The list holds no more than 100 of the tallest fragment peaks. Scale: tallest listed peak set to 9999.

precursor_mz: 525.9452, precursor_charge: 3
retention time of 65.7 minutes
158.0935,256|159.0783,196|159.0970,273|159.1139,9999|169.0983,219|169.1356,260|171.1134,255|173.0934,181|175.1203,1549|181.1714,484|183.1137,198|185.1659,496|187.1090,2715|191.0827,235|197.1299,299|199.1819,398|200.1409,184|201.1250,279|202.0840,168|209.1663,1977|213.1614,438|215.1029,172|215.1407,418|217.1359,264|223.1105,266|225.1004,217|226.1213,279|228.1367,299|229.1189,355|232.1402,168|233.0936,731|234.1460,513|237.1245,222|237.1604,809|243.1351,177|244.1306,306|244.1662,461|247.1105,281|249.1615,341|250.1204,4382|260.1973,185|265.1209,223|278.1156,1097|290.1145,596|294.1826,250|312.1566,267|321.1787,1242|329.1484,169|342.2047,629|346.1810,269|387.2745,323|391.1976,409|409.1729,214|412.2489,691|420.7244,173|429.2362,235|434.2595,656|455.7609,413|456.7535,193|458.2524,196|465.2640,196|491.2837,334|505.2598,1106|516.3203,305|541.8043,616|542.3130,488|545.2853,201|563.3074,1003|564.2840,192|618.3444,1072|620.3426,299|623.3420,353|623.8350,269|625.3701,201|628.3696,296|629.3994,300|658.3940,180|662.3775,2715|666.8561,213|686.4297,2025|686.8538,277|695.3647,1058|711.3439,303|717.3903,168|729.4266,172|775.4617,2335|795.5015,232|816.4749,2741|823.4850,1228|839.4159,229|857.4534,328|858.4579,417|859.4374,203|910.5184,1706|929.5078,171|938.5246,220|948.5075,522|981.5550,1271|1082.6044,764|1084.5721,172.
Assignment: SVGSYTASHGIELVR (prob. 99%)
Formula: C68H110N20O23 | Calculated monoisotopic mass: 1574.8053 Da | Backbone bonds with an ion: 12 of 14 | Organism: Bombyx mori | Observed mass: 1574.814 Da | Peptide ends: one end was not made by the enzyme | Stretches of unproven order: S1-V2, L13-V14
Annotation: 159.1139 [a(2)+], 187.1090 [b(2)+], 686.4297 [y(6)+], 910.5184 [y(8)+], 175.1203 [y(1)+], 981.5550 [y(9)+], 823.4850 [y(7)+], 695.3647 [y(13)++], 1082.6044 [y(10)+], 412.2489 [y(7)++], 342.2047 [internal ELV], 541.8043 [y(10)++], 185.1659 [internal LV-CO], 213.1614 [internal LV], 215.1407 [internal IE-CO], 455.7609 [y(8)++], 623.3420 [y(11)++], 491.2837 [y(9)++], 387.2745 [y(3)+], 244.1306 [b(3)+], 516.3203 [y(4)+], 629.3994 [y(5)+], 247.1105 [internal YT-H2O], 226.1213 [b(3)-H2O+], 686.8538 [y(13)-NH3++], 158.0935 [y(1)-NH3+], 171.1134 [internal GI], 265.1209 [internal YT], 237.1245 [internal YT-CO], 169.0983 [b(2)-H2O+], 225.1004 [internal SH], 409.1729 [internal GSYT], 666.8561 [y(12)++], 159.0783 [internal AS], 173.0934 [internal TA], 243.1351 [internal IE]

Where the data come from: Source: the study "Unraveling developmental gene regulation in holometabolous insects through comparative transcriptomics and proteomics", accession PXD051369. Material from Bombyx mori was analysed. Recorded for this sample: material: whole animal; time: egg, freshly laid (white); stage: egg. Digest: trypsin. Fragmentation by HCD; spectra measured on Orbitrap Exploris 480.